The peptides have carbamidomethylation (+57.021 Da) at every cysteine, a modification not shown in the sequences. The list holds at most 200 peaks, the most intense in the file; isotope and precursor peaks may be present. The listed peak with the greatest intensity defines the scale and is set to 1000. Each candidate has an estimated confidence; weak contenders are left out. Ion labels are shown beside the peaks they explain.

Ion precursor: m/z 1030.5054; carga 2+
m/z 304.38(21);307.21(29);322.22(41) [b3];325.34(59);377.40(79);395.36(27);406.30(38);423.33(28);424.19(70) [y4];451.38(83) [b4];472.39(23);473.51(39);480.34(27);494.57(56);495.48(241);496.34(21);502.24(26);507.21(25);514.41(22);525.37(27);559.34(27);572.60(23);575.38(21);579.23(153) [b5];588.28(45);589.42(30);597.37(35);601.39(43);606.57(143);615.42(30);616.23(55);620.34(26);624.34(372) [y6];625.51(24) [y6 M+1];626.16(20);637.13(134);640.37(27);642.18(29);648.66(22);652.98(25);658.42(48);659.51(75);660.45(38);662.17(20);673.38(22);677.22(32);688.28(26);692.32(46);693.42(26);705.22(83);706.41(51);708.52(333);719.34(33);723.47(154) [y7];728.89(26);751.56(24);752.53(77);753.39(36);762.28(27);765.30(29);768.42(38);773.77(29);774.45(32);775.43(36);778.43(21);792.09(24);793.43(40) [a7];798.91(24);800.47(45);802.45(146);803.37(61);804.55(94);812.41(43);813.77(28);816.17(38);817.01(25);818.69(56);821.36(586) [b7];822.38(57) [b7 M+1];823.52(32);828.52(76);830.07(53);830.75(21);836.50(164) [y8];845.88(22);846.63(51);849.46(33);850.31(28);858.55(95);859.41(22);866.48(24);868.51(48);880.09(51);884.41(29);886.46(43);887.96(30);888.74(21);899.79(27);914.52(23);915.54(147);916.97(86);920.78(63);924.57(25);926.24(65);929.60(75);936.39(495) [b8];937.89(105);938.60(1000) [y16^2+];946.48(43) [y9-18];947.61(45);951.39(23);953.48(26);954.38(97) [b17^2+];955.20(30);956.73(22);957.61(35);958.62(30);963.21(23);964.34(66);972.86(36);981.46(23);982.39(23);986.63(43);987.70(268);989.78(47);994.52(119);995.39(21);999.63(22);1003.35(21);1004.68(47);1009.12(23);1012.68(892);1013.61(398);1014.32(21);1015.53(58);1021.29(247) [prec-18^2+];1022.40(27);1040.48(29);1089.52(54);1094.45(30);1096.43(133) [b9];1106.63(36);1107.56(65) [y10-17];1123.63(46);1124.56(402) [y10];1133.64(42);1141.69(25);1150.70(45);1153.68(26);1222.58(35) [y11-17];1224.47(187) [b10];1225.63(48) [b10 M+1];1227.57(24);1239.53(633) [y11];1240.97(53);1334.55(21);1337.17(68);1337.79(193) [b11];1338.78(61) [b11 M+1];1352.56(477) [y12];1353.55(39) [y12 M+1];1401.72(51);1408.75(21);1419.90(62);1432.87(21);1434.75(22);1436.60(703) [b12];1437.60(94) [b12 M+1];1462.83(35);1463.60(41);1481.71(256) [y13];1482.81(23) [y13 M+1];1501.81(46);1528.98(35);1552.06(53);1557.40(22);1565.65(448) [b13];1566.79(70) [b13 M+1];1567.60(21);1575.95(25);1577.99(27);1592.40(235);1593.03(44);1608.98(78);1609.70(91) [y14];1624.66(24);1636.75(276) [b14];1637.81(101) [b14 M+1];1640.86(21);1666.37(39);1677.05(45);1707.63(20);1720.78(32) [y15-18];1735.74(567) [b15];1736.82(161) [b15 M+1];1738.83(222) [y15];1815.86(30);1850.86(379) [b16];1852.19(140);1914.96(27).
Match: ALHEQEIDCQLVEAVDGK[+6.0201] [0.99]
Mods: a heavy SILAC label on K18
Chemical formula: C80[13C]6H140N24O32S
Theoretical neutral mass: 2058.9987 Da
Error: -1.2 ppm
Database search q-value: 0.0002
Source protein: Procollagen galactosyltransferase 1 (Colgalt1, Q8K297)
Measured neutral mass: 2058.996 Da

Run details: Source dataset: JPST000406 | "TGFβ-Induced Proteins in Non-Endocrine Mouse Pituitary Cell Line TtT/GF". The material is from Mus musculus. The peptides come from proteins digested with trypsin. Analysis was carried out on LTQ Orbitrap. The fragment scans are low resolution (about ±0.5 m/z).